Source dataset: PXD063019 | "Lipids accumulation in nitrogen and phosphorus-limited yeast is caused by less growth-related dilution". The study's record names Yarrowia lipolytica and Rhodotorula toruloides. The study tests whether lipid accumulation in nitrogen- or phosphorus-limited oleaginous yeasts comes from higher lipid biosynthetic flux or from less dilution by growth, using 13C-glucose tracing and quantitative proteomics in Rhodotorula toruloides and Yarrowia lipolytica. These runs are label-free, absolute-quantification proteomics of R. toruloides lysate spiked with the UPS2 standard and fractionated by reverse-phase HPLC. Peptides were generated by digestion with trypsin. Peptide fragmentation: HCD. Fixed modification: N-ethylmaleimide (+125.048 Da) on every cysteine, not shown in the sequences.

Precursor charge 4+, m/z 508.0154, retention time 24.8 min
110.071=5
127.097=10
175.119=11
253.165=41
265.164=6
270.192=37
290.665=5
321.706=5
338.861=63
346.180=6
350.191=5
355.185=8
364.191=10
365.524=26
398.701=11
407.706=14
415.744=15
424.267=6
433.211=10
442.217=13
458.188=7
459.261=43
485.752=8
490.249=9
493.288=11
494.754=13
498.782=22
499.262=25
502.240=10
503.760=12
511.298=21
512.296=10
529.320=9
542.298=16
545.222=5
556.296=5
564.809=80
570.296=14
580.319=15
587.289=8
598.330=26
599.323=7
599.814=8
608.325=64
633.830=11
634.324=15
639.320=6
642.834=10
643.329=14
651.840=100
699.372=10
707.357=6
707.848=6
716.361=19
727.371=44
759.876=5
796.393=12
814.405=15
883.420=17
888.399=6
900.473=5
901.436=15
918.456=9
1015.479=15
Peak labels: y1 175.119, y4 529.320, y4^2 265.164, y5^2 321.706, y7^2 415.744, y8^2 459.261, y9^3 338.861, y10^2 564.809, y11^2 608.325, y12^2 651.840, y13^2 716.361, y14^2 759.876, y17^3 587.289, y18^3 639.320, b2 270.192, b4 424.267, b5 511.298, b6 598.330, b7 727.371, b7^2 364.191, b8 814.405, b8^2 407.706, b9 901.436, b10 1015.479, y4-NH3 512.296, y9-H2O^2 498.782, y10-NH3^2 556.296, y11-H2O^2 599.323, y11-NH3^2 599.814, y12-H2O^2 642.834, y12-NH3^2 643.329, y13-H2O^2 707.357, y13-NH3^2 707.848, b2-NH3 253.165, b5-H2O 493.288, b6-H2O 580.319, b6-H2O^2 290.665, b7-H2O^2 355.185, b8-H2O 796.393, b8-H2O^2 398.701, b9-H2O 883.420, b9-H2O^2 442.217, precursor-NH3^4 503.760, int. PGSSE 458.188, int. PGSSES 545.222
Putative peptide: LRPGSSESSNPSSTLPTRR
Match confidence: 99%
Molecular formula: C82H141N29O31
Error: -1.1 ppm
Explained intensity: 80%
Backbone bonds with an ion: 14 of 18
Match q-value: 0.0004
Neutral mass: 2028.032 Da
Order not fixed by the main ion series: P3-G4, S13-T14, P16-R18